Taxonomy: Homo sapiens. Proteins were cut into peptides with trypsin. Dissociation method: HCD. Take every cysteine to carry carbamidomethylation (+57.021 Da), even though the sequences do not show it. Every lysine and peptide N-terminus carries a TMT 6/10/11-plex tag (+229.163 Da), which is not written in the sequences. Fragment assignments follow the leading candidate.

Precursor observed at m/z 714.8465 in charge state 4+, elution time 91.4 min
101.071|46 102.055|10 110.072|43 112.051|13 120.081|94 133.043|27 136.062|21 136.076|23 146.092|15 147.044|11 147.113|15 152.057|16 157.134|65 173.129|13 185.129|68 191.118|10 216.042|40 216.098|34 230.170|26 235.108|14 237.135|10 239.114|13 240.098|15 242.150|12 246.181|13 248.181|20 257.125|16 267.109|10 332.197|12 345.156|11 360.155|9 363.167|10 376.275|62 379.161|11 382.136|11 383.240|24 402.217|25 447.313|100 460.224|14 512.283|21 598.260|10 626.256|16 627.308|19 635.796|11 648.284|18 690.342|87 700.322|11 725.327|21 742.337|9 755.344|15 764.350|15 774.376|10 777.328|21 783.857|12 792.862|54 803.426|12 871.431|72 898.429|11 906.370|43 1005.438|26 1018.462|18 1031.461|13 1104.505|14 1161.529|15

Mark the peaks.
101.071 immonium Q, 102.055 immonium E, 110.072 immonium H, 136.076 immonium Y, 216.042 immonium Y(ph), 230.170 whole tag, 376.275 y(1), 402.217 y(4)²⁺, 447.313 y(2), 460.224 b(2), 648.284 b(4), 690.342 y(3), 700.322 b(11)²⁺, 755.344 b(12)-H2O²⁺, 764.350 b(12)²⁺, 777.328 b(5), 783.857 b(13)-H2O²⁺, 792.862 b(13)²⁺, 803.426 y(4), 906.370 b(6), 1005.438 b(7), 1018.462 b(18)-H2O²⁺, 1104.505 b(8), 1161.529 b(9)

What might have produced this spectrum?
#1 DDGMEEVVGHTQGPLDGSLY[Phospho]AK | firm, 99%